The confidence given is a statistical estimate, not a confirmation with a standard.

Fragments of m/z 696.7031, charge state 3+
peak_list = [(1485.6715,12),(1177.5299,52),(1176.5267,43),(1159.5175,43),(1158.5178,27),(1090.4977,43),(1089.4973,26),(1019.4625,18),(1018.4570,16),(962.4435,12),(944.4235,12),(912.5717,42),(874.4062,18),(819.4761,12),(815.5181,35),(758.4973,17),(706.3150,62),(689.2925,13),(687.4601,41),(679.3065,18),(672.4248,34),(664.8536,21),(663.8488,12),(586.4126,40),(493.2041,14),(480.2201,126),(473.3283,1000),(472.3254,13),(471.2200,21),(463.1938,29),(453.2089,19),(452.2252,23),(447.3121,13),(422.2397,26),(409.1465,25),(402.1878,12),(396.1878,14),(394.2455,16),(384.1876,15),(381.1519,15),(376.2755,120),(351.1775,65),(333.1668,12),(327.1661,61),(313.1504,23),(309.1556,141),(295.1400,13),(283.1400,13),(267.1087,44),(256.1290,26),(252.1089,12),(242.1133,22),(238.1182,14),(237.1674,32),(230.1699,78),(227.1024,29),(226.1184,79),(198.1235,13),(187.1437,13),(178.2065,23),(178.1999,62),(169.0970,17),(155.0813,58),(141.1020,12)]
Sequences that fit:
  VNHEPEPASGASPGATIPK[+229.1629]: 0.99
Intensity explained: 80%
Cleavages seen: 14 of 18
Order not shown by the fragments: V1-H3, P5-E6, S9-G10
Fragment ions:
y1 +K[+229.1629]: 376.2755
y2 +P: 473.3283
y2²⁺: 237.1674
y3 +I: 586.4126
y4 +T: 687.4601
y5 +A: 758.4973
y6 +G: 815.5181
y7 +P: 912.5717
b3 +VNH: 351.1775
b4 +E: 480.2201
b6 +PE: 706.3150
b7²⁺ +P: 402.1878
b8 +A: 874.4062
b10 +SG: 1018.4570
b11 +A: 1089.4973
b12 +S: 1176.5267
b3-H2O: 333.1668
b4-NH3: 463.1938
b6-NH3: 689.2925
b12-H2O: 1158.5178
b16-NH3: 1485.6715
a4: 452.2252
PA-CO internal: 141.1020
PG internal: 155.0813
PA internal: 169.0970
PGA internal: 226.1184
EP internal: 227.1024
PAS-H2O internal: 238.1182
SPG internal: 242.1133
NH internal: 252.1089
PAS internal: 256.1290
HE internal: 267.1087
PASG internal: 313.1504
PGAT internal: 327.1661
NHE internal: 381.1519
PASGA internal: 384.1876
PASGAS internal: 471.2200
HEPE internal: 493.2041
tag ion: 230.1699
b10 M+1: 1019.4625
b12 M+1: 1177.5299

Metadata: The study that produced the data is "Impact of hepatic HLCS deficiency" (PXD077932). Sample source (organism): Mus musculus. The sample: run type: fraction series; material: liver; genotype: Hlcs floxed; time: 24 h fasted; tmt mix: eGFP-injected control and iCre-injected Hlcs liver knockout; fraction: 9. The proteins had been digested by trypsin. Precursors were fragmented using HCD; instrument: Orbitrap Fusion Lumos.